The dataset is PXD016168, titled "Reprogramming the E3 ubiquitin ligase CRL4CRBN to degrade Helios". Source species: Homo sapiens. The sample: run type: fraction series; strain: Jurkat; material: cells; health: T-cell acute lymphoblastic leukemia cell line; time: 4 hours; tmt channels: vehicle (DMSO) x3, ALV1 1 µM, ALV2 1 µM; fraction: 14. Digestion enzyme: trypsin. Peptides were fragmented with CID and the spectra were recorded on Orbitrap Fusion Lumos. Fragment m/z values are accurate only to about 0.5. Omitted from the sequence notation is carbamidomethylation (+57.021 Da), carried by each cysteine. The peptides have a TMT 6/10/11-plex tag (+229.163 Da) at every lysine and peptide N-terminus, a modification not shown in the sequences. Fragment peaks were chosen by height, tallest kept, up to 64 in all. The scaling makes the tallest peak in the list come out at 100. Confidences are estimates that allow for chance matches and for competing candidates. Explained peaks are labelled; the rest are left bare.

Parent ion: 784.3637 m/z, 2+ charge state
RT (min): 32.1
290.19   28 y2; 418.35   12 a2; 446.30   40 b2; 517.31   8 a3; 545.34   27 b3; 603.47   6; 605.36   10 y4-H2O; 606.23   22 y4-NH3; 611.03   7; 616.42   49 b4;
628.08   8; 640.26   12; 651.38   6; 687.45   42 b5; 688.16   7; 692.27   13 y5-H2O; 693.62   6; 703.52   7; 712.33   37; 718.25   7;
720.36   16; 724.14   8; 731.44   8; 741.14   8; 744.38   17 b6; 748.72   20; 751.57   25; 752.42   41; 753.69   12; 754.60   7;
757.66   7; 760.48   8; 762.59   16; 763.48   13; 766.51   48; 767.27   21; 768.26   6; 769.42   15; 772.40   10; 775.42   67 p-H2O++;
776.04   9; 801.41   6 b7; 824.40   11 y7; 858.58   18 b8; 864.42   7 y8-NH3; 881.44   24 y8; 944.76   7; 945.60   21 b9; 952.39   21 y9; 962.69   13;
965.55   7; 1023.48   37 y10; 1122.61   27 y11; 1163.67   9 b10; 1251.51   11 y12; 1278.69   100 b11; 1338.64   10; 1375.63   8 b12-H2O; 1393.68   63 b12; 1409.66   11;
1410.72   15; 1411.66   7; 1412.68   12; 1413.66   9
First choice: SEVAAGGGSW[Dioxidation]DDR
Confidence in the match: strong
Competing matches: none
PTMs: dioxidation on W10 | Formula: C61[13C]4H99N18[15N]O26 | Error: +1.0 ppm | Backbone bonds with an ion: 12 of 12 | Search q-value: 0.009 | Observed mass: 1566.713 Da | Order not shown by the fragments: none